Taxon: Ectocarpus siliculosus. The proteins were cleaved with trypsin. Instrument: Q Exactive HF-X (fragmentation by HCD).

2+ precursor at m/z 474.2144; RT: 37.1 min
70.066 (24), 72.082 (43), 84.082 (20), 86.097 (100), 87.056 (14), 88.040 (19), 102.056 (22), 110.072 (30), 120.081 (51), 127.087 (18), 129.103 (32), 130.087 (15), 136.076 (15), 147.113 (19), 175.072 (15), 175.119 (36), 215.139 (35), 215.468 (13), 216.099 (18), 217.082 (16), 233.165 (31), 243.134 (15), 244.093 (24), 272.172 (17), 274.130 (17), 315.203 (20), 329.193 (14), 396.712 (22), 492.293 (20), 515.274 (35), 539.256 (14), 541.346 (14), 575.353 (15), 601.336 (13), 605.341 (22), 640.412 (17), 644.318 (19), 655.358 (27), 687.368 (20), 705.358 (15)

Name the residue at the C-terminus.
Arginine, written R.

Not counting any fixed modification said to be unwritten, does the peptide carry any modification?
No, none to report.

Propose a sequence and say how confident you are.
DSTEGWPR (confidence 0.98)

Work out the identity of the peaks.
ion	m/z
imm. P	70.066
a1	88.040
imm. E	102.056
a2	175.072
y1	175.119
y2	272.172
y4	515.274
y5	644.318

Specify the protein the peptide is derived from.
L-ascorbate peroxidase (APX, D7G168), residues 130 to 137.